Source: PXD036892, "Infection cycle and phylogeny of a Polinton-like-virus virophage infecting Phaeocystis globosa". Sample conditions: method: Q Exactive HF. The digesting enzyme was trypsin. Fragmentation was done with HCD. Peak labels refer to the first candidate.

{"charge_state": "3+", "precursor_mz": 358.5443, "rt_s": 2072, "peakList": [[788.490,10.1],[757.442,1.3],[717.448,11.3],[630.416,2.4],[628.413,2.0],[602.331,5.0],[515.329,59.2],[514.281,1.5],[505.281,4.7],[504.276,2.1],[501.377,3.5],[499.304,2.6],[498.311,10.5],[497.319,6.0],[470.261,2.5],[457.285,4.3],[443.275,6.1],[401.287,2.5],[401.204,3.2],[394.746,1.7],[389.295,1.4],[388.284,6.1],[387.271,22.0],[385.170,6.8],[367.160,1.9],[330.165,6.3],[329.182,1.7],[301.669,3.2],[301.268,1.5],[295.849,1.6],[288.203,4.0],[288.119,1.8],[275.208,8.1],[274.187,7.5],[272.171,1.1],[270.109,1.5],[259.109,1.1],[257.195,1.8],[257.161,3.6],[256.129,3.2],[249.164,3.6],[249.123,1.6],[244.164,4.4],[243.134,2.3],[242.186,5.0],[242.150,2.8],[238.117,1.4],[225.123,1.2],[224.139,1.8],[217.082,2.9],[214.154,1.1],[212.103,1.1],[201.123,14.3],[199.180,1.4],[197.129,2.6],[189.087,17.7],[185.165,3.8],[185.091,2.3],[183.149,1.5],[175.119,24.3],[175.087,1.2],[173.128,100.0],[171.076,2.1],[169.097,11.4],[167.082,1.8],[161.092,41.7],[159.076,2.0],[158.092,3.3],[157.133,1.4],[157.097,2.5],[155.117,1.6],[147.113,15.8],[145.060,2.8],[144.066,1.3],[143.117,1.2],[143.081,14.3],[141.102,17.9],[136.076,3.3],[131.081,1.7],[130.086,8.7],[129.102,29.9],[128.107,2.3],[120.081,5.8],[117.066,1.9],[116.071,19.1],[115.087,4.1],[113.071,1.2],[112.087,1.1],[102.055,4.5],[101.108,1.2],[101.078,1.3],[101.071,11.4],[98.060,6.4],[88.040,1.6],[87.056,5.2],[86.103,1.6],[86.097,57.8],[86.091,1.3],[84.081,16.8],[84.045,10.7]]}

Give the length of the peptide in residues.
Residue count: 10.

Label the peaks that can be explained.
84.045 [E-H2O immonium], 84.081 [K-NH3 immonium], 86.097 [L/I immonium], 101.108 [K immonium], 102.055 [E immonium], 129.102 [y1-H2O+], 130.086 [y1-NH3+], 147.113 [y1+], 161.092 [a2+], 171.076 [b2-H2O+], 189.087 [b2+], 238.117 [internal-SPA-H2O], 256.129 [internal-SPA], 257.195 [y2-H2O+], 270.109 [internal-ASE-H2O], 275.208 [y2+], 288.119 [internal-ASE], 295.849 [y8+++], 330.165 [internal-SEL], 385.170 [internal-PASE], 394.746 [y7++], 401.204 [internal-ASEL], 443.275 [y8++], 501.377 [y4+], 630.416 [y5+], 717.448 [y6+], 788.490 [y7+]

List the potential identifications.
TSPASELLKK - firm